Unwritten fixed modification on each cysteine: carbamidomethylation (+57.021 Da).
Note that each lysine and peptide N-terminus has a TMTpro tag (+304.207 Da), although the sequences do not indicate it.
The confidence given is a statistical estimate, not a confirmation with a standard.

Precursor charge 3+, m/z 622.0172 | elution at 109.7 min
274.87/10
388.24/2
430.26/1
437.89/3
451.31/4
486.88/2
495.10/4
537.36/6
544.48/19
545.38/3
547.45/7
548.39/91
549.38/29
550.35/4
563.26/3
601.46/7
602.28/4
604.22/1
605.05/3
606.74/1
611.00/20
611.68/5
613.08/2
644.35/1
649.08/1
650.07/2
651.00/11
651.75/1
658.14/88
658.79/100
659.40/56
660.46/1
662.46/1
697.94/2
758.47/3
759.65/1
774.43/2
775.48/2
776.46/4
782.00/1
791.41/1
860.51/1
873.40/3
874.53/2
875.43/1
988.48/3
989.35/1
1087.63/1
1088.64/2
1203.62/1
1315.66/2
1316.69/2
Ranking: not identified
Observed mass: 1863.030 Da

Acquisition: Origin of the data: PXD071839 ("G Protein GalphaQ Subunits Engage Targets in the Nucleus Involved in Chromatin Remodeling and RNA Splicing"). Organism: Homo sapiens. The sample: strain: HEK293A; material: cells; extract: streptavidin pulldown of biotinylated proteins; multiplexed conditions: Galphaq(Q209L)-TurboID, Galphaq(wild type)-TurboID, TurboID-CaaX control. Enzyme used for proteolysis: trypsin. Spectra from Orbitrap Fusion, fragmentation method CID. Fragment m/z values are accurate only to about 0.5.